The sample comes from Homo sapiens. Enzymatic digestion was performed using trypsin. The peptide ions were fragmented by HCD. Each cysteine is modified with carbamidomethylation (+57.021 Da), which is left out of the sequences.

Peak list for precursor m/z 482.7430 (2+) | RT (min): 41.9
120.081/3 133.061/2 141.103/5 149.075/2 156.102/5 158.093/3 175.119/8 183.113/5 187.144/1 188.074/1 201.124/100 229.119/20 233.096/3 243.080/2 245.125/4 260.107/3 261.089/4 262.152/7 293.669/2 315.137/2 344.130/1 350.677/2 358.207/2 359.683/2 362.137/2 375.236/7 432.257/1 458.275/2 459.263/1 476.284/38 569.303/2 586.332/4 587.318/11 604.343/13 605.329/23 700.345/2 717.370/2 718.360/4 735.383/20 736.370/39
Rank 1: DIMQ[Deamidated]TLSR - 95%
Monoisotopic mass: 963.4695 Da | Explained intensity: 78% | Backbone bonds with an ion: 6 of 7 | Observed mass: 963.471 Da | Stretches of unproven order: D1-I2
Interpreted peaks:
- 158.093: y1-NH3
- 175.119: y1
- 201.124: a2
- 229.119: b2
- 233.096: internal-MQ[Deamidated]-CO
- 245.125: y2-NH3
- 261.089: internal-MQ[Deamidated]
- 262.152: y2
- 344.130: internal-MQ[Deamidated]T-H2O
- 358.207: y3-NH3
- 359.683: y6-H2O(2+)
- 362.137: internal-MQ[Deamidated]T
- 375.236: y3
- 458.275: y4-H2O
- 476.284: y4
- 587.318: y5-H2O
- 605.329: y5
- 718.360: y6-H2O
- 736.370: y6